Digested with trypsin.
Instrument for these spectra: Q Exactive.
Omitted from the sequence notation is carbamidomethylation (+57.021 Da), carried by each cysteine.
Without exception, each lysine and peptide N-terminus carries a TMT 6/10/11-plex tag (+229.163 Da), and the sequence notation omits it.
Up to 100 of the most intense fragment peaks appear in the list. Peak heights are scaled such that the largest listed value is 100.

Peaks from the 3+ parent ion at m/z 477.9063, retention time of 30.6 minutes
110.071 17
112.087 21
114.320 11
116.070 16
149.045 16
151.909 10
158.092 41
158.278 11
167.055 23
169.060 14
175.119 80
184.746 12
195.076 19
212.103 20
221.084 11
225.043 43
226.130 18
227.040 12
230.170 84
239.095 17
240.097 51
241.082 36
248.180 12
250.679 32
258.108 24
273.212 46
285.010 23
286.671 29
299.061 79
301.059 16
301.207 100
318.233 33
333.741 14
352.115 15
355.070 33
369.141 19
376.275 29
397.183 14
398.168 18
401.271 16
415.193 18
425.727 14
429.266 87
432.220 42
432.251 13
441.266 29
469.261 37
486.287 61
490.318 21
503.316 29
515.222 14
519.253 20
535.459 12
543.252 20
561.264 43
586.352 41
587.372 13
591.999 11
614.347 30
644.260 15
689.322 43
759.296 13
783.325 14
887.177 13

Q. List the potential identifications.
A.
1. AQGQEQEQER, probability 99%

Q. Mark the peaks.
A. 112.087 = Imm-R-17, 158.092 = y1-17, 175.119 = y1, 230.170 = whole tag, 273.212 = a1, 301.207 = b1, 401.271 = a2, 415.193 = y3-17, 429.266 = b2, 432.220 = y3, 469.261 = b3-17, 486.287 = b3, 543.252 = y4-18, 561.264 = y4, 586.352 = a4, 614.347 = b4, 689.322 = y5

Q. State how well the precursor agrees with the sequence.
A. By calculation the m/z is 477.9057, which means an error of +1.3 ppm.

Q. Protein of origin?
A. E3 ubiquitin-protein ligase RNF25 (RNF25, Q96BH1), residues 175 to 184.